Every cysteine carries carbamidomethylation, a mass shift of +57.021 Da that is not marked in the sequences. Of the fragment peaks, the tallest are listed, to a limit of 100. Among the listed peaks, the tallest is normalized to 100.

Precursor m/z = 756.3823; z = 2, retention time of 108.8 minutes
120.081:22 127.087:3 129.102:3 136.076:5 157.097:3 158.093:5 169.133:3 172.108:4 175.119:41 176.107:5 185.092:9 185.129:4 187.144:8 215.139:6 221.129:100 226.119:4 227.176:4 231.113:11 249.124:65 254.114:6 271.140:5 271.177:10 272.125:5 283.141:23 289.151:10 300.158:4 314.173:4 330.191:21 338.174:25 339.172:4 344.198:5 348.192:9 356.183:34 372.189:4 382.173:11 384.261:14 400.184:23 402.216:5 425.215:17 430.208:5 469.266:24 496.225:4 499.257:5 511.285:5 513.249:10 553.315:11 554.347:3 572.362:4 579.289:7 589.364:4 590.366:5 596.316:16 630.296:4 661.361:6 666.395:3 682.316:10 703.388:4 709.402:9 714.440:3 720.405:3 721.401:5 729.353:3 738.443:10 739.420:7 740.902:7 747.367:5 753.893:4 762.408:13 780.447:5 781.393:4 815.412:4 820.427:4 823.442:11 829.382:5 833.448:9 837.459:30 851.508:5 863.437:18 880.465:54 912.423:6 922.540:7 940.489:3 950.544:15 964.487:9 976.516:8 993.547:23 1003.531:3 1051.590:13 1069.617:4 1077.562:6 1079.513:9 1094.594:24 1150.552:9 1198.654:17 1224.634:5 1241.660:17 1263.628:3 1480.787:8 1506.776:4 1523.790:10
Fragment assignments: 175.119 = y1 +R, 661.361 = y6, 762.408 = y7 +T, 833.448 = y8 +A, 964.487 = y9 +M, 1079.513 = y10 +D, 1150.552 = y11 +A, 1263.628 = y12 +L, 249.124 = b2 +FT, 158.093 = y1-NH3, 231.113 = b2-H2O, 344.198 = b3-H2O, 221.129 = a2, 747.367 = parent-H2O++, 120.081 = Imm-F
Peptide call: FTLADMATGLQTSR
Conf.: confident, 99%
PTMs: none; Chemical formula: C64H106N18O22S; Theoretical neutral mass: 1510.7450 Da; Mass error: +3.4 ppm; Share of listed intensity explained: 28%; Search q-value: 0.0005; Organism: Mycobacterium tuberculosis

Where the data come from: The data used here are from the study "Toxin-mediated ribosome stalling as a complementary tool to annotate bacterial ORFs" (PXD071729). Species sampled: Mycobacterium tuberculosis H37Rv. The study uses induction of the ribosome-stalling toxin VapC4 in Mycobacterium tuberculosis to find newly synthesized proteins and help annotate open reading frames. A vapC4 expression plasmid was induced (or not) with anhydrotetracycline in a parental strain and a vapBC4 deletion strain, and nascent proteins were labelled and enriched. The sample was digested using trypsin. MS/MS acquired on Orbitrap Eclipse.